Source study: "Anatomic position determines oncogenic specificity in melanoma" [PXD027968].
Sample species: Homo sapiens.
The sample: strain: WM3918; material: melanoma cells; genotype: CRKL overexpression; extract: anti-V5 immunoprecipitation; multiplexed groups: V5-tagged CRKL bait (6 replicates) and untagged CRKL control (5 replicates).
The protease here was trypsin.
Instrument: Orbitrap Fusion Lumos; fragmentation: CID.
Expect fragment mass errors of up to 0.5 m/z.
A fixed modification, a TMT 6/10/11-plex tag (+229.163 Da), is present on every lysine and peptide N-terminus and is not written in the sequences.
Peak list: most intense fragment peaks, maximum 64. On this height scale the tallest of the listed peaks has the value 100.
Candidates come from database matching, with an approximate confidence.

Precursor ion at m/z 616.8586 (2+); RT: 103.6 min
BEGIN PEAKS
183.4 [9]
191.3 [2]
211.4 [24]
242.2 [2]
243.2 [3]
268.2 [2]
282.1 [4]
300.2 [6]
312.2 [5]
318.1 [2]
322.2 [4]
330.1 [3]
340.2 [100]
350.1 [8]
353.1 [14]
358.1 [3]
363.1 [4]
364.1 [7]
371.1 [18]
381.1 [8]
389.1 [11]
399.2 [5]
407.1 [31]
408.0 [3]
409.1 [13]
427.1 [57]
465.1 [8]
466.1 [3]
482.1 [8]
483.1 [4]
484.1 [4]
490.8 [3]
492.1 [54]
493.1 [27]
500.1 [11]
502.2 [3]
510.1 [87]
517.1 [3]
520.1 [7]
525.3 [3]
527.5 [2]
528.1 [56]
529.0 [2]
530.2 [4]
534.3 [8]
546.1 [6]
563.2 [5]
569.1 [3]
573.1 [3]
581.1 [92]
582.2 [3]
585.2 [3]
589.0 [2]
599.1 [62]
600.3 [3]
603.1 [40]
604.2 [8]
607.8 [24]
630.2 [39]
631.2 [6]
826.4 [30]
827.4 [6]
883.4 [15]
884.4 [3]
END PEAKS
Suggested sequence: LSSLPVGPSF, tentative, 50%
Measured neutral mass: 1231.703 Da
Assigned peaks:
BEGIN PEAKS
183.4 [9] (n/a)
191.3 [2] (n/a)
211.4 [24] (n/a)
242.2 [2] (n/a)
243.2 [3] (n/a)
268.2 [2] (n/a)
282.1 [4] (n/a)
300.2 [6] (n/a)
312.2 [5] (n/a)
318.1 [2] (n/a)
322.2 [4] (n/a)
330.1 [3] (n/a)
340.2 [100] (n/a)
350.1 [8] (y(3))
353.1 [14] (n/a)
358.1 [3] (n/a)
363.1 [4] (n/a)
364.1 [7] (n/a)
371.1 [18] (n/a)
381.1 [8] (n/a)
389.1 [11] (y(4)-H2O)
399.2 [5] (n/a)
407.1 [31] (y(4))
408.0 [3] (y(4) M+1)
409.1 [13] (n/a)
427.1 [57] (n/a)
465.1 [8] (n/a)
466.1 [3] (n/a)
482.1 [8] (n/a)
483.1 [4] (n/a)
484.1 [4] (n/a)
490.8 [3] (n/a)
492.1 [54] (n/a)
493.1 [27] (n/a)
500.1 [11] (n/a)
502.2 [3] (n/a)
510.1 [87] (n/a)
517.1 [3] (b(3))
520.1 [7] (n/a)
525.3 [3] (n/a)
527.5 [2] (n/a)
528.1 [56] (n/a)
529.0 [2] (n/a)
530.2 [4] (n/a)
534.3 [8] (n/a)
546.1 [6] (n/a)
563.2 [5] (n/a)
569.1 [3] (n/a)
573.1 [3] (n/a)
581.1 [92] (n/a)
582.2 [3] (n/a)
585.2 [3] (y(6)-H2O)
589.0 [2] (n/a)
599.1 [62] (n/a)
600.3 [3] (n/a)
603.1 [40] (y(6))
604.2 [8] (y(6) M+1)
607.8 [24] (precursor-H2O^2+)
630.2 [39] (b(4))
631.2 [6] (b(4) M+1)
826.4 [30] (b(6))
827.4 [6] (b(6) M+1)
883.4 [15] (b(7))
884.4 [3] (b(7) M+1)
END PEAKS